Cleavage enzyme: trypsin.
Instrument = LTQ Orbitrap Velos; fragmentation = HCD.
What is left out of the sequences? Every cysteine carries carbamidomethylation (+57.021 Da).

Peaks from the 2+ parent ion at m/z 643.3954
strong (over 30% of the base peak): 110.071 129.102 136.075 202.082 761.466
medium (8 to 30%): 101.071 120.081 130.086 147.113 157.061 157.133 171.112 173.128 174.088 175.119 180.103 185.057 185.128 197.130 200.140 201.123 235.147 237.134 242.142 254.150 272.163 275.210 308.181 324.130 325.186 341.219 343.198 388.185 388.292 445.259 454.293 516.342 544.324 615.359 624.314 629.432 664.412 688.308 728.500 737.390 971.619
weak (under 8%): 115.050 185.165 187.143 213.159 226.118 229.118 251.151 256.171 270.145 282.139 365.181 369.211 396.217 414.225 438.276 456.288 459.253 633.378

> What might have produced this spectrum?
{"SNLGSVVLQLKK": "99%"}

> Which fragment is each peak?
ion	m/z
b2	202.08
y1-H2O	129.10
y1	147.11
int(GSVV)	343.20
y9	971.62
y4	516.34
y1-NH3	130.09
b2-NH3	185.06
y5	629.43
int(VLQ)	341.22
y6	728.50
y2	275.21
immonium Q	101.07
y3	388.29
a2	174.09